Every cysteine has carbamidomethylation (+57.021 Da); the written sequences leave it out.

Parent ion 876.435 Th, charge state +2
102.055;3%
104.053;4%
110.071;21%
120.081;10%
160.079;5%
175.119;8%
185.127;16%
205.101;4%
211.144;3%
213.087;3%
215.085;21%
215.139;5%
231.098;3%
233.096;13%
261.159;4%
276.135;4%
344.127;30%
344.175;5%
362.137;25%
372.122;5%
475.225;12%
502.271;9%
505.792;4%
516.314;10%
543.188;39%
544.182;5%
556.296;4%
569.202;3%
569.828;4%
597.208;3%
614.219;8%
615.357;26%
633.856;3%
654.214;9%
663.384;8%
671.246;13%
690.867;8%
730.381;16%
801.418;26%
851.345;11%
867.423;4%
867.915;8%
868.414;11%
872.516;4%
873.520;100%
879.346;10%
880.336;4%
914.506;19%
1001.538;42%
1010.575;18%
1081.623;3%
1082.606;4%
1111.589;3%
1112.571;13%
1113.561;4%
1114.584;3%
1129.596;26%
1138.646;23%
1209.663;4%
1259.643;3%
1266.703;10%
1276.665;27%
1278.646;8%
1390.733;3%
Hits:
1. MTELFQSLADLNNVR picked at isotope +1: fairly confident, 90%
Elemental formula: C75H123N21O25S
Monoisotopic mass: 1749.8720 Da
Bond coverage: 11 of 14
From protein: Utrophin (UTRN, P46939)
Position in protein: 2845-2859
Observed mass: 1750.855 Da (M+1 peak)
Stretches of unproven order: M1-T2, N12-V14
Fragment matches: {"Imm-E": 102.055, "Imm-M": 104.053, "Imm-F": 120.081, "y1": 175.119, "internal LA": 185.127, "a2": 205.101, "internal TE-H2O": 213.087, "b2-H2O": 215.085, "internal TE": 231.098, "b2": 233.096, "internal LF": 261.159, "internal FQ": 276.135, "b3-H2O": 344.127, "b3": 362.137, "b4": 475.225, "y4": 502.271, "y10-H2O^2": 556.296, "y5": 615.357, "y6": 730.381, "y7": 801.418, "precursor-NH3^2": 867.423, "y8": 914.506, "y9": 1001.538, "y10-H2O": 1111.589, "y10-NH3": 1112.571, "y10": 1129.596, "y11-NH3": 1259.643, "y11": 1276.665}

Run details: The biological source of the sample is Homo sapiens. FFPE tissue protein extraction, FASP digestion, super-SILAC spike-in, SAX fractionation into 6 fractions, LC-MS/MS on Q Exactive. The sample: material: FFPE prostate tissue; extract: whole cell protein extract; method: super-SILAC spike-in, SAX fractionation, Q Exactive. Proteolysis was carried out with trypsin. MS2 fragmentation method: HCD.